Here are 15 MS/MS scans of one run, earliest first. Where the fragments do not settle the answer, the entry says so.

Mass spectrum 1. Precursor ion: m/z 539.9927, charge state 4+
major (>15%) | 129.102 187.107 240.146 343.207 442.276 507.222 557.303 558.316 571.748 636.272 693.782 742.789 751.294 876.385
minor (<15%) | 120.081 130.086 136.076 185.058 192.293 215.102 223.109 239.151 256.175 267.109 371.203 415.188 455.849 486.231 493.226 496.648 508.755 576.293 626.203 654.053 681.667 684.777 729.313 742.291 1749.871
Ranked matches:
1) EREAENFHEEDDVDVRPA - 0.99
Precursor mass error: +0.5 ppm | From protein: Nexilin (NEXN, Q0ZGT2) | Measured neutral mass: 2155.942 Da | Peptide ends: one end was not made by the enzyme
Ion assignments: 120.081 is imm(F), 187.107 is y2, 215.102 is int. DV, 256.175 is int. VR, 267.109 is int. HE, 343.207 is y3, 371.203 is int. DVR, 415.188 is b3, 442.276 is y4, 486.231 is b4, 507.222 is b8^2, 557.303 is y5, 571.748 is b9^2, 636.272 is b10^2, 684.777 is b11-H2O^2, 693.782 is b11^2, 729.313 is b6, 742.291 is b12-H2O^2, 742.789 is b12-NH3^2, 751.294 is b12^2, 876.385 is b7

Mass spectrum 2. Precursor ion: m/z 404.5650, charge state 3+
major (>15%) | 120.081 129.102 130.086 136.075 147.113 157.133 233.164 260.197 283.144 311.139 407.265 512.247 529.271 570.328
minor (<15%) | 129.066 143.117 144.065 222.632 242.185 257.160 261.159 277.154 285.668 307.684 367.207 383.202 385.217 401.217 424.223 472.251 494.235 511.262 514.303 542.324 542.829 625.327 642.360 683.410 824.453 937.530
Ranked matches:
1) GAKQSGLYFIK - 0.99
Precursor mass error: +1.8 ppm | From protein: Fibrinogen gamma chain (FGG, P02679) | Measured neutral mass: 1210.673 Da
Ion assignments: 120.081 is b3-H2O^2, 129.066 is b2, 129.102 is y1-H2O, 130.086 is y1-NH3, 136.075 is imm(Y), 147.113 is y1, 233.164 is int. FI-CO, 242.185 is y2-H2O, 257.160 is b3, 260.197 is y2, 261.159 is int. FI, 277.154 is y4-NH3^2, 283.144 is int. YF-CO, 285.668 is y4^2, 311.139 is int. YF, 367.207 is b4-H2O, 385.217 is b4, 401.217 is int. KQSG, 407.265 is y3, 424.223 is int. LYF, 472.251 is b5, 511.262 is b6-H2O, 512.247 is b6-NH3, 529.271 is b6, 570.328 is y4, 625.327 is b7-NH3, 642.360 is b7, 683.410 is y5

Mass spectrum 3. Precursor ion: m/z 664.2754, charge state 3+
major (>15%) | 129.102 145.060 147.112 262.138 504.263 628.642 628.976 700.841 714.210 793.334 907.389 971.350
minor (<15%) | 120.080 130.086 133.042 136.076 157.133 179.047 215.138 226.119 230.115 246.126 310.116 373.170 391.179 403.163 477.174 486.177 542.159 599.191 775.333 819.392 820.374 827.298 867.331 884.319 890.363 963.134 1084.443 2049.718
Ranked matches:
1) SGLGDHC[+57.0215]EDINEC[+57.0215]LEDK - 0.99
Precursor mass error: -0.0 ppm | From protein: Latent-transforming growth factor beta-binding protein 1 (LTBP1, Q14766) | Measured neutral mass: 1989.804 Da | Peptide ends: one end was not made by the enzyme
Ion assignments: 129.102 is y1-H2O, 130.086 is y1-NH3, 133.042 is imm(C(cam)), 145.060 is b2, 147.112 is y1, 262.138 is y2, 310.116 is int. GDH, 373.170 is y3-H2O, 391.179 is y3, 403.163 is int. EC[+57.0215]L, 477.174 is b9-H2O^2, 486.177 is b9^2, 504.263 is y4, 775.333 is y6-H2O, 793.334 is y6, 867.331 is y14^2, 890.363 is y7-NH3, 907.389 is y7, 971.350 is b9, 1084.443 is b10

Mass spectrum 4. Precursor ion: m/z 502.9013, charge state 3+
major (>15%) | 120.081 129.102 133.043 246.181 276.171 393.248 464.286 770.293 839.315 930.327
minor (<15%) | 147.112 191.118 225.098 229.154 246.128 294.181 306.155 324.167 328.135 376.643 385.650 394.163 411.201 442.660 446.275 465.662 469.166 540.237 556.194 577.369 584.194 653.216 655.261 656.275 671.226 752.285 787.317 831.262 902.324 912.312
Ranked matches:
1) VSHSEDDC[+57.0215]LAFKV - 0.99
Precursor mass error: +0.0 ppm | From protein: Complement C3 (C3, P01024) | Measured neutral mass: 1505.682 Da | Peptide ends: one end was not made by the enzyme
Ion assignments: 120.081 is imm(F), 133.043 is imm(C(cam)), 225.098 is int. SH, 229.154 is y2-NH3, 246.181 is y2, 276.171 is int. FK, 306.155 is b3-H2O, 324.167 is b3, 328.135 is b6^2, 376.643 is b7-H2O^2, 385.650 is b7^2, 393.248 is y3, 411.201 is b4, 446.275 is y4-H2O, 464.286 is y4, 465.662 is b8^2, 469.166 is int. HSED, 540.237 is b5, 577.369 is y5, 655.261 is b6, 752.285 is b7-H2O, 770.293 is b7, 902.324 is a8, 912.312 is b8-H2O, 930.327 is b8

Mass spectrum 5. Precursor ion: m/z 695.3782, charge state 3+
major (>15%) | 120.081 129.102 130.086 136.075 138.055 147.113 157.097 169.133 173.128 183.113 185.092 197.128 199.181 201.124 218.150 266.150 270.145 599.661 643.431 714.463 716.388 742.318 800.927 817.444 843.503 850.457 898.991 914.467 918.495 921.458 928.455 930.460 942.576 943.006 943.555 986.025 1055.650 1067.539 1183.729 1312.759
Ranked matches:
1) ISSPVC[+57.0215]QEQLVEAGRLVAK - 0.99
Precursor mass error: +1.5 ppm | From protein: Talin-1 (TLN1, Q9Y490) | Measured neutral mass: 2083.113 Da | Peptide ends: one end was not made by the enzyme
Ion assignments: 129.102 is y1-H2O, 130.086 is y1-NH3, 147.113 is y1, 157.097 is int. SP-CO, 169.133 is int. PV-CO, 173.128 is a2, 183.113 is b2-H2O, 185.092 is int. SP, 197.128 is int. PV, 201.124 is b2, 218.150 is y2, 270.145 is b3-H2O, 599.661 is y16^3, 643.431 is y6, 714.463 is y7, 742.318 is int. PVC[+57.0215]QEQ, 800.927 is y14^2, 843.503 is y8, 850.457 is y15^2, 898.991 is y16^2, 942.576 is y9, 986.025 is y18^2, 1055.650 is y10, 1183.729 is y11, 1312.759 is y12

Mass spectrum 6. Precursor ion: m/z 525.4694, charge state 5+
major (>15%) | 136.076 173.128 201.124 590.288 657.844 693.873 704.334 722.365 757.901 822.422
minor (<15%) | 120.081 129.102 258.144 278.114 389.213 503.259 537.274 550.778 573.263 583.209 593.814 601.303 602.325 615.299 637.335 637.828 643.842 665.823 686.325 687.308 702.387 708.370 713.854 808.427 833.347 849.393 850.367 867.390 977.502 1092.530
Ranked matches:
1) SILTHDSSIRYLQEIYNSNNQK - 0.90
Precursor mass error: +2.6 ppm | From protein: Fibrinogen gamma chain (FGG, P02679) | Measured neutral mass: 2622.311 Da | Peptide ends: one end was not made by the enzyme
Ion assignments: 129.102 is y1-H2O, 136.076 is imm(Y), 173.128 is a2, 201.124 is b2, 258.144 is y2-NH3, 278.114 is int. YN, 389.213 is y3, 503.259 is y4, 573.263 is y5-NH3, 590.288 is y5, 637.335 is b11^2, 686.325 is y6-H2O, 687.308 is y6-NH3, 693.873 is b12^2, 704.334 is y6, 757.901 is b13^2, 822.422 is b14^2, 849.393 is y7-H2O, 850.367 is y7-NH3, 867.390 is y7

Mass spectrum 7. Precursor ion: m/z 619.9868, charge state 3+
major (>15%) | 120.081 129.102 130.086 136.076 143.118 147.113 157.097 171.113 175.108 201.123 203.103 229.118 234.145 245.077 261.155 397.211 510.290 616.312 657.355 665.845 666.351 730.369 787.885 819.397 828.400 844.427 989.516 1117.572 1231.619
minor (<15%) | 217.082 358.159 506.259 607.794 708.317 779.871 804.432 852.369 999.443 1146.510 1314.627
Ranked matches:
1) GLIDEVNQDFT[-18.0106]NRINK - 0.50
2) GLIDEVNQD[-18.0106]FTNRINK - 0.35
These differ only in where the modification sits.
From protein: Fibrinogen alpha chain (FGA, P02671) | Measured neutral mass: 1856.939 Da
Ion assignments under the best match: 120.081 is imm(F), 129.102 is y1-H2O, 130.086 is y1-NH3, 143.118 is a2, 147.113 is y1, 171.113 is b2, 201.123 is int. ID-CO, 217.082 is int. DE-CO, 229.118 is int. ID, 245.077 is int. DE, 261.155 is y2, 358.159 is int. IDE, 607.794 is y10-NH3^2, 616.312 is y10^2, 665.845 is y11^2, 666.351 is y11^2 13C, 730.369 is y12^2, 787.885 is y13^2, 844.427 is y14^2, 989.516 is y8, 1117.572 is y9, 1231.619 is y10

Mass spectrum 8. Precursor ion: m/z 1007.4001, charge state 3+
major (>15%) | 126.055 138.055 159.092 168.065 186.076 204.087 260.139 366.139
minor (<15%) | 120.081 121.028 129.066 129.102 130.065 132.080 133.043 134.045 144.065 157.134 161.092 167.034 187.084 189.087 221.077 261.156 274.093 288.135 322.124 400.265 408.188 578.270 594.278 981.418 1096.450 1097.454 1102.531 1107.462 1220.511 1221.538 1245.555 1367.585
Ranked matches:
1) TWDNDNDKFEGNC[+57.0215]AEQDGSGWWM[+15.9949]NK - 0.85
Precursor mass error: +0.4 ppm | From protein: Fibrinogen gamma chain (FGG, P02679) | Measured neutral mass: 3019.178 Da | Peptide ends: one end was not made by the enzyme
Ion assignments: 120.081 is imm(F), 129.102 is y1-H2O, 133.043 is imm(C(cam)), 159.092 is imm(W), 260.139 is a2, 261.156 is y2, 288.135 is b2, 408.188 is y3, 594.278 is y4, 981.418 is y8, 1096.450 is y9, 1097.454 is y9 13C

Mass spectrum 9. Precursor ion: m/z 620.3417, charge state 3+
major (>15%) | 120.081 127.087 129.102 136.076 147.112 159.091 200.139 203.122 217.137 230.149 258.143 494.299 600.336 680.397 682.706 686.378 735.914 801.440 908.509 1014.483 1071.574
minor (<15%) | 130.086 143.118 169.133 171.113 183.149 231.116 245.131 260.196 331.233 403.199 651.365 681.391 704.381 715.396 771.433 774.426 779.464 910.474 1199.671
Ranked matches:
1) SGLMVATKYEVSVYALK - 0.90
Precursor mass error: +6.6 ppm | From protein: Fibronectin (FN1, P02751) | Measured neutral mass: 1858.003 Da | Peptide ends: one end was not made by the enzyme
Ion assignments: 129.102 is y1-H2O, 130.086 is y1-NH3, 136.076 is imm(Y), 143.118 is int. GL-CO, 147.112 is y1, 171.113 is int. GL, 203.122 is int. MV-CO, 217.137 is int. LM-CO, 230.149 is a3, 231.116 is int. MV, 245.131 is int. LM, 258.143 is b3, 260.196 is y2, 331.233 is y3, 403.199 is int. MVAT, 494.299 is y4, 600.336 is y10^2, 680.397 is y6, 686.378 is y12^2, 735.914 is y13^2, 779.464 is y7, 801.440 is y14^2, 908.509 is y8, 1071.574 is y9, 1199.671 is y10

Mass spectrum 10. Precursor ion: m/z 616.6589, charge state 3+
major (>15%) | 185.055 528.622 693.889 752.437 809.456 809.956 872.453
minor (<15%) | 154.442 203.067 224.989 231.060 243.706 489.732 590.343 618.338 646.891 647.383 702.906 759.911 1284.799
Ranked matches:
1) DDNPNLPRLVRPEVDV - 0.90
Precursor mass error: +0.6 ppm | From protein: Albumin (ALB, P02768) | Measured neutral mass: 1846.955 Da | Peptide ends: one end was not made by the enzyme
Ion assignments: 203.067 is a2, 231.060 is b2, 590.343 is y10^2, 646.891 is y11^2, 752.437 is y13^2, 809.456 is y14^2, 809.956 is y14^2 13C

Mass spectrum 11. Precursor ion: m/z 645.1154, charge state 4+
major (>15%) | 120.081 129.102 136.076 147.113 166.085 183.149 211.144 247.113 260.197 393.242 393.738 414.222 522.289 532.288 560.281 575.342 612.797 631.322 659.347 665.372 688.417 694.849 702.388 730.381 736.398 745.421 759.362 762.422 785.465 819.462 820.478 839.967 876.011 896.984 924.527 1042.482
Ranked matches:
1) VSRSTQAPLIIRPDSGNPLDTVLK - 0.90
Precursor mass error: +1.5 ppm | From protein: Nicotinamide phosphoribosyltransferase (NAMPT, P43490) | Measured neutral mass: 2576.432 Da | Peptide ends: one end was not made by the enzyme
Ion assignments: 129.102 is y1-H2O, 147.113 is y1, 183.149 is int. PL-CO, 211.144 is int. PL, 260.197 is y2, 393.242 is y7^2, 414.222 is b8^2, 522.289 is y10^2, 575.342 is y5, 659.347 is b6, 688.417 is y6, 702.388 is a7, 730.381 is b7, 785.465 is y7, 819.462 is y15^2, 839.967 is b16^2, 876.011 is y16^2, 896.984 is b17^2, 924.527 is y17^2

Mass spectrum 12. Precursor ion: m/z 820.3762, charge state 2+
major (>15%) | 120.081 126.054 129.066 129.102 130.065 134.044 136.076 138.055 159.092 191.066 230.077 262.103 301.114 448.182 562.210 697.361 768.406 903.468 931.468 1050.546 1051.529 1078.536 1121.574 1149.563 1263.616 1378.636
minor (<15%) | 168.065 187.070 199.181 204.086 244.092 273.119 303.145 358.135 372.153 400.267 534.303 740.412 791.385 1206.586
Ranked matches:
1) YRLTYAYFAGGDAGD - 0.99
Precursor mass error: +3.9 ppm | From protein: Fibrinogen gamma chain (FGG, P02679) | Measured neutral mass: 1638.738 Da | Peptide ends: one end was not made by the enzyme
Ion assignments: 120.081 is imm(F), 129.066 is int. AG, 134.044 is y1, 136.076 is imm(Y), 187.070 is int. DA, 191.066 is y2, 230.077 is int. GGD, 244.092 is y3-H2O, 262.103 is y3, 301.114 is int. AGGD, 303.145 is b2-NH3, 534.303 is b4, 562.210 is y7, 697.361 is b5, 740.412 is a6, 768.406 is b6, 903.468 is a7, 931.468 is b7, 1050.546 is a8, 1078.536 is b8, 1121.574 is a9, 1149.563 is b9, 1206.586 is b10, 1263.616 is b11, 1378.636 is b12

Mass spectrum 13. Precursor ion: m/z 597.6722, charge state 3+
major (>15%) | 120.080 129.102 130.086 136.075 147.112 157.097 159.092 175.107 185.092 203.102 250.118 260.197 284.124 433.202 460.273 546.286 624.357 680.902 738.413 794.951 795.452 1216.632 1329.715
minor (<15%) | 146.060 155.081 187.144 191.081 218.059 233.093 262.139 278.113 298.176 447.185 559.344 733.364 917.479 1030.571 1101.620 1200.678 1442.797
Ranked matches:
1) TTLDIVRANTFVAELK - 0.99
Precursor mass error: +0.5 ppm | From protein: Malate dehydrogenase, mitochondrial (MDH2, P40926) | Measured neutral mass: 1789.995 Da | Peptide ends: one end was not made by the enzyme
Ion assignments: 120.080 is imm(F), 129.102 is y1-H2O, 130.086 is y1-NH3, 147.112 is y1, 175.107 is a2, 185.092 is b2-H2O, 203.102 is b2, 260.197 is y2, 298.176 is b3-H2O, 460.273 is y4, 559.344 is y5, 624.357 is y11^2, 680.902 is y12^2, 738.413 is y13^2, 794.951 is y14^2, 795.452 is y14^2 13C

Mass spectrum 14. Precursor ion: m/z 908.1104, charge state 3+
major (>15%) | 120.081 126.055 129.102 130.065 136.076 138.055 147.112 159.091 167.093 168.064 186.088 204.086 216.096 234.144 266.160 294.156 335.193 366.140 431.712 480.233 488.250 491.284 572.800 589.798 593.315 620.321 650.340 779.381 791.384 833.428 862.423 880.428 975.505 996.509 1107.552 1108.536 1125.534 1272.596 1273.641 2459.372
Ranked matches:
1) H[+57.0215]VWLGETINAGSQFEYNVEGVTSK - 0.50
2) [+57.0215]-HVWLGETINAGSQFEYNVEGVTSK - 0.20
These differ only in where the modification sits.
Measured neutral mass: 2721.309 Da
Ion assignments under the best match: 120.081 is imm(F), 129.102 is y1-H2O, 136.076 is imm(Y), 147.112 is y1, 159.091 is imm(W), 167.093 is a1, 186.088 is int. NA, 216.096 is int. SQ, 234.144 is y2, 266.160 is a2, 294.156 is b2, 335.193 is y3, 431.712 is b7-H2O^2, 480.233 is b3, 488.250 is b8-H2O^2, 491.284 is y5, 589.798 is b10^2, 593.315 is b4, 620.321 is y6, 650.340 is b5, 779.381 is b6, 833.428 is y8, 862.423 is b7-H2O, 880.428 is b7, 975.505 is b8-H2O, 996.509 is y9, 1107.552 is b9, 1125.534 is y10, 1272.596 is y11

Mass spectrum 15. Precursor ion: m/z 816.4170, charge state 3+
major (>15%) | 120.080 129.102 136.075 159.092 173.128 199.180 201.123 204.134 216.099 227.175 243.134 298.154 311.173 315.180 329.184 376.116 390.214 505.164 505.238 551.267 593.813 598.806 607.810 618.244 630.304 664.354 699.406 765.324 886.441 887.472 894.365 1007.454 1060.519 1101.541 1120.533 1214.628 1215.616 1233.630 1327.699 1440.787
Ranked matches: unassigned
Measured neutral mass: 2446.229 Da

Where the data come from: The origin of the sample is Homo sapiens. The study compares the secreted proteome of human bone marrow mesenchymal stromal cells with that of leukocyte- and platelet-rich fibrin, an established growth-factor therapy, in the context of wound healing and regeneration. Conditioned media from three donors per group were analysed by label-free quantitative proteomics, with an additional pooled sample per group. Recorded for this sample: material: L-PRF conditioned medium; extract: conditioned medium, 3 kDa ultrafiltration. Protease: trypsin. Data were collected with HCD fragmentation on LTQ Orbitrap Elite.